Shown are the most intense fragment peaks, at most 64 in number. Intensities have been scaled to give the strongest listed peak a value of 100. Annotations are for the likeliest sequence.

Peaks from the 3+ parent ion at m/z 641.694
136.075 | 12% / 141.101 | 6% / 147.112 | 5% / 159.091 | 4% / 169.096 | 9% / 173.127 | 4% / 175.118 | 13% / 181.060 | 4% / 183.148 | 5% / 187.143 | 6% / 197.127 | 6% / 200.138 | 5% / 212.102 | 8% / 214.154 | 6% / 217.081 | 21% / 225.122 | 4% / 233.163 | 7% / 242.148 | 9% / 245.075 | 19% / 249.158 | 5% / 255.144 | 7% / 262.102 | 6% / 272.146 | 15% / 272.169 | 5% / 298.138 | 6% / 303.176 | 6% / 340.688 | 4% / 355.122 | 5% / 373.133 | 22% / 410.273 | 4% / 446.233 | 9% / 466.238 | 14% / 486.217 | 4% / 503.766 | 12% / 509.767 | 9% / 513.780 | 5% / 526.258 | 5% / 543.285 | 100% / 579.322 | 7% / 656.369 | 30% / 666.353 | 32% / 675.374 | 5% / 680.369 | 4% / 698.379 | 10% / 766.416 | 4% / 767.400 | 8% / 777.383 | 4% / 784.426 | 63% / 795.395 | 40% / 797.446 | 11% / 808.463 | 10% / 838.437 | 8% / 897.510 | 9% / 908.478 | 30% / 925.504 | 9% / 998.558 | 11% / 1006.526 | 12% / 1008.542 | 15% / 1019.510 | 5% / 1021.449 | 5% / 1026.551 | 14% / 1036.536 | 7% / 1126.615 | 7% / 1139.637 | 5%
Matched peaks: 141.101 = AP-CO internal; 169.096 = AP internal; 175.118 = y(1); 197.127 = b(4)-NH3^2; 200.138 = b(2); 214.154 = IQ-CO internal; 242.148 = IQ internal; 249.158 = b(5)^2; 255.144 = y(2)-NH3; 272.146 = y(5)^2; 272.169 = y(2); 340.688 = b(7)-H2O^2; 410.273 = b(4); 446.233 = y(4); 513.780 = b(10)^2; 526.258 = y(5)-NH3; 543.285 = y(5); 656.369 = y(6); 680.369 = b(7)-H2O; 698.379 = b(7); 766.416 = y(7)-H2O; 767.400 = y(7)-NH3; 784.426 = y(7); 797.446 = b(8); 897.510 = y(8); 908.478 = b(9)-NH3; 925.504 = b(9); 998.558 = y(9); 1008.542 = b(10)-H2O; 1026.551 = b(10); 1126.615 = y(10); 1139.637 = b(11)
Candidate peptides: {"KAPISNSVQTIQLPSSPR": "99%"}
Modified residues: none | Calculated monoisotopic mass: 1922.0585 Da | Matched intensity: 58% | Bond coverage: 13 of 17 | Species: Sparus aurata | Neutral mass: 1922.060 Da

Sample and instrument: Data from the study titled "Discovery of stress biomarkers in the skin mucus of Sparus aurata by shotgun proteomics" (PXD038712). The sample derives from Sparus aurata. Proteins were digested with trypsin. Instrument for these spectra: Q Exactive.